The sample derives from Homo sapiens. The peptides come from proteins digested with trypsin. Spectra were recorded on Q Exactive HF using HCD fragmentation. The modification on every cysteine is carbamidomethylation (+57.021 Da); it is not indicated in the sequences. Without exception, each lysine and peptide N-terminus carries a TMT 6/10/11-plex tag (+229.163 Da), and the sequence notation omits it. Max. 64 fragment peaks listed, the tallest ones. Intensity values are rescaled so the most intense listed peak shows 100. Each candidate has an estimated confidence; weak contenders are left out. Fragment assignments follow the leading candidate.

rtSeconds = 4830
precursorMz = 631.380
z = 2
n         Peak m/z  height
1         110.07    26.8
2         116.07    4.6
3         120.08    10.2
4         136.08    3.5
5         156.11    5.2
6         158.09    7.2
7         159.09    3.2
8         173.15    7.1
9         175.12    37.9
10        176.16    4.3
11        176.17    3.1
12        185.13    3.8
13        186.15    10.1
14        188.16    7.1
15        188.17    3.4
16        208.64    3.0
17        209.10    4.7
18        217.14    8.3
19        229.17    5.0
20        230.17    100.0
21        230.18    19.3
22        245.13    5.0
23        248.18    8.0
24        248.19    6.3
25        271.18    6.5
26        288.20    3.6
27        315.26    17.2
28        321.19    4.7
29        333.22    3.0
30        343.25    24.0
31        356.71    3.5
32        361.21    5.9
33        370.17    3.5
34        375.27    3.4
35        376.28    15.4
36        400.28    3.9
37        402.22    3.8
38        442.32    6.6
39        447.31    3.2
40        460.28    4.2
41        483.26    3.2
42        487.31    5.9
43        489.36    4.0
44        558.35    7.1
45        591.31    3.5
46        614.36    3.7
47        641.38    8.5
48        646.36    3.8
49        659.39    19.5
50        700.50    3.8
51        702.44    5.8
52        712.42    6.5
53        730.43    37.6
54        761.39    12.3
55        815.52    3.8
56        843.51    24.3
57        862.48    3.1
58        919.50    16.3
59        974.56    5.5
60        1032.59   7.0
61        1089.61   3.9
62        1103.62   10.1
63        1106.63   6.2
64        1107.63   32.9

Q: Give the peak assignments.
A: 175.12 is y1 +R, 288.20 is y2 +I, 862.48 is y8, 919.50 is y9 +G, 343.25 is b1 +L, 400.28 is b2 +G, 487.31 is b3 +S, 558.35 is b4 +A, 659.39 is b5 +T, 730.43 is b6 +A, 843.51 is b7 +L, 974.56 is b8 +M, 158.09 is y1-NH3, 271.18 is y2-NH3, 402.22 is y3-NH3, 641.38 is b5-H2O, 712.42 is b6-H2O, 315.26 is a1, 702.44 is a6, 815.52 is a7, 230.17 is intact tag

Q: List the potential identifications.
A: LGSATALMIR (confidence 99%)